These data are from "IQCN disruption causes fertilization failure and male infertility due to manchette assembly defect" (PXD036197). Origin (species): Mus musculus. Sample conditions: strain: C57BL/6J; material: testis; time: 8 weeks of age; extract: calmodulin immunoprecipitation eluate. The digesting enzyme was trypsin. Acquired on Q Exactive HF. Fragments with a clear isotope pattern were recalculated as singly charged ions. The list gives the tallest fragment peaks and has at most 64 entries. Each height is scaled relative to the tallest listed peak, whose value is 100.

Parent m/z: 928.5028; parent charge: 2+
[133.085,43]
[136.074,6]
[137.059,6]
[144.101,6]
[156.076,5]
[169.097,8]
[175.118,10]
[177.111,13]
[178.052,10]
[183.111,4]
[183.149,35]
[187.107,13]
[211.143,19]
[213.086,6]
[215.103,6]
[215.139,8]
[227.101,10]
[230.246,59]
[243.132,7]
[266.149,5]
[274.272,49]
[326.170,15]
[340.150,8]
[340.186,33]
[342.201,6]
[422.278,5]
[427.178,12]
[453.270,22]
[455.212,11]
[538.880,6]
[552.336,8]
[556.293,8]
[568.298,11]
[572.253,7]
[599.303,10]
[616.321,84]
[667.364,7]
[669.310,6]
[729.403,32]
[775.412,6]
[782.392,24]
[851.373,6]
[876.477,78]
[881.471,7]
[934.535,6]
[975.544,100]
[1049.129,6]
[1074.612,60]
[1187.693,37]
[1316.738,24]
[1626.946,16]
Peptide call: DVDPIELVVFLPALC[Carbamidomethyl]R (very strong, 99%)
PTMs: carbamidomethylation on C15; Chemical formula: C85H138N20O24S; Monoisotopic mass: 1854.9914 Da; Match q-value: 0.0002; From protein: Large ribosomal subunit protein eL8 (Rpl7a, P12970); Protein positions: 160-175; Species: Mus musculus; Specificity: one end was not made by the enzyme; Order not shown by the fragments: D1-V2, D3-P4, P12-C15
Peak identities: PA internal = 169.097 | y1 = 175.118 | PI-CO internal = 183.149 | a2 = 187.107 | PI internal = 211.143 | DP internal = 213.086 | b2 = 215.103 | IE-CO internal = 215.139 | IE internal = 243.132 | DPI internal = 326.170 | PIE internal = 340.186 | ELV internal = 342.201 | b4 = 427.178 | PIEL internal = 453.270 | DPIE internal = 455.212 | PIELV internal = 552.336 | y5-NH3 = 599.303 | y5 = 616.321 | b6 = 669.310 | y6 = 729.403 | b7 = 782.392 | y7 = 876.477 | b8 = 881.471 | y8 = 975.544 | y9 = 1074.612 | y10 = 1187.693 | y11 = 1316.738